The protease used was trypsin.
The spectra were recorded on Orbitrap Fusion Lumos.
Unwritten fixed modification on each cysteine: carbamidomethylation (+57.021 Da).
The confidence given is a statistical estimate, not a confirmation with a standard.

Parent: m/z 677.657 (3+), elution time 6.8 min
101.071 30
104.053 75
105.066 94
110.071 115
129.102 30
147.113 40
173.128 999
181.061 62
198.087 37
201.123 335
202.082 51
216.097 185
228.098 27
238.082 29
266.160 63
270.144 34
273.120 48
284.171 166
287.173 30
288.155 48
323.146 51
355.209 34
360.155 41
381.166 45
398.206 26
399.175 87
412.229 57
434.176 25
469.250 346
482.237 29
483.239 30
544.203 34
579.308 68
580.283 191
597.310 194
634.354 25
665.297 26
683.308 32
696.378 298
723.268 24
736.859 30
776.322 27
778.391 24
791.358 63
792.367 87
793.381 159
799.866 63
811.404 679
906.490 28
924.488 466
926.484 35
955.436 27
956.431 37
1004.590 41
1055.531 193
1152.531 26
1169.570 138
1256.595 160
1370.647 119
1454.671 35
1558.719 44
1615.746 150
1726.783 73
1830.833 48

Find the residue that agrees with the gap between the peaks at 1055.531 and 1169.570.
The gap amounts to 114.039; the matching residue is asparagine (N) at residue mass 114.043.

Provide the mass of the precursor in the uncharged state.
It comes to 2029.949 Da, via (m/z − 1.00728) × 3.

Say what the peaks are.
{"y(1)": 147.113, "y(2)": 284.171, "y(3)": 355.209, "y(4)": 412.229, "y(5)": 469.250, "y(6)": 597.310, "y(7)": 696.378, "y(8)": 811.404, "y(9)": 924.488, "y(10)": 1055.531, "y(11)": 1169.570, "y(12)": 1256.595, "y(13)": 1370.647, "y(15)": 1558.719, "y(16)": 1615.746, "y(18)": 1830.833, "b(2)": 201.123, "b(3)": 288.155, "y(1)-H2O": 129.102, "y(2)-H2O": 266.160, "y(6)-NH3": 580.283, "y(14)-NH3": 1454.671, "y(16)-NH3²⁺": 799.866, "y(17)-NH3": 1726.783, "b(3)-H2O": 270.144, "b(4)-H2O": 398.206, "a(2)": 173.128, "internal SQ-H2O": 198.087, "internal NS": 202.082, "internal SQ": 216.097, "internal SQG": 273.120, "internal GGAH": 323.146, "internal MLD": 360.155, "imm Q": 101.071, "imm M": 104.053, "imm H": 110.071}

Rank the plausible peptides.
SLSQGSTNSNMLDVQGGAHK [high]

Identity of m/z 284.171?
m/z 284.171: y(2), the last 2 residues (HK), charge 1+.

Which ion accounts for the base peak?
The peak at m/z 173.128 is the ion a(2), which here means the first 2 residues (SL), charge 1+, minus CO.

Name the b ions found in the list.
b2 and b3.